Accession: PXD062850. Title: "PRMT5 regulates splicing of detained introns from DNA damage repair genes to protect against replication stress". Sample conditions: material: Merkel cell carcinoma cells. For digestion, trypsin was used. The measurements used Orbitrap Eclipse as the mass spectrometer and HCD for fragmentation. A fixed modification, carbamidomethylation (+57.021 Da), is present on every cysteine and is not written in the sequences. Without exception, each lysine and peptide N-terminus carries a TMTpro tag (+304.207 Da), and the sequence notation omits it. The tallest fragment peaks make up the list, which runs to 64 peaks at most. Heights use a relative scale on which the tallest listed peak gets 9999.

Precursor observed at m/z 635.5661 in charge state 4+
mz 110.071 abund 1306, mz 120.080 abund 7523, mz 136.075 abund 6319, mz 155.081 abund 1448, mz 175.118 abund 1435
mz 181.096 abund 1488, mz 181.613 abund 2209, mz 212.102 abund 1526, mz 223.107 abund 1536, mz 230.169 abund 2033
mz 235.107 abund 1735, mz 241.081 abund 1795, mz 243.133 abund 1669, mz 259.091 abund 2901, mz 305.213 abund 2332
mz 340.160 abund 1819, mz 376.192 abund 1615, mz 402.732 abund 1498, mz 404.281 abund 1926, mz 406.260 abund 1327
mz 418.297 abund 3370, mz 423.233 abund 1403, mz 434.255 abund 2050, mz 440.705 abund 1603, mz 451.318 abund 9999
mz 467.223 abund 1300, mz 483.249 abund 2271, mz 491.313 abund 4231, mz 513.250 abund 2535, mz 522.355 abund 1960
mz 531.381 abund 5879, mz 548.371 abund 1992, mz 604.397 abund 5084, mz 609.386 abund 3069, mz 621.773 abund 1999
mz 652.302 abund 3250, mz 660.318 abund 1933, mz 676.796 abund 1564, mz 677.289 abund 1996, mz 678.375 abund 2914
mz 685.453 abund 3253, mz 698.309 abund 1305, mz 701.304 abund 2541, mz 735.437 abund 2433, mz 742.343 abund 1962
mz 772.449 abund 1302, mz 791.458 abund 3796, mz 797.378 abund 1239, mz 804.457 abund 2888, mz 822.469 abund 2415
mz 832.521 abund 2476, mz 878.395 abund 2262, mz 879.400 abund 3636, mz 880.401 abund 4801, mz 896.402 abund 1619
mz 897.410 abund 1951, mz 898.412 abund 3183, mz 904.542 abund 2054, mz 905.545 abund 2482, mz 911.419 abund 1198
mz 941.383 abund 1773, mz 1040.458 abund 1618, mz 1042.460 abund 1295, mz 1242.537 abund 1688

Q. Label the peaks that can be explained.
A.
110.071: immonium H
120.080: immonium F
136.075: immonium Y
175.118: y1
305.213: cleaved tag
376.192: y3
404.281: b1
491.313: b2
513.250: y4
604.397: b3
621.773: y10^2
660.318: y5
676.796: y11-H2O^2
677.289: y11-NH3^2
735.437: b4
742.343: y12^2
797.378: y6
804.457: b5-H2O
822.469: b5
911.419: y7
1042.460: y8
1242.537: y10

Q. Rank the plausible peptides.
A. VSIMSYALQAEMNHFHSNR (99%)

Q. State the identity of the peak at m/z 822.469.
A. The peak at m/z 822.469 is assigned to b5, which represents the first 5 residues (VSIMS), charge 1+.

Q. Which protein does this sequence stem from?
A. Sorting nexin-9 (SNX9, Q9Y5X1), residues 541 to 559.

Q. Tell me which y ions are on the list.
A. y1, y3, y4, y5, y6, y7, y8, y10 and y12.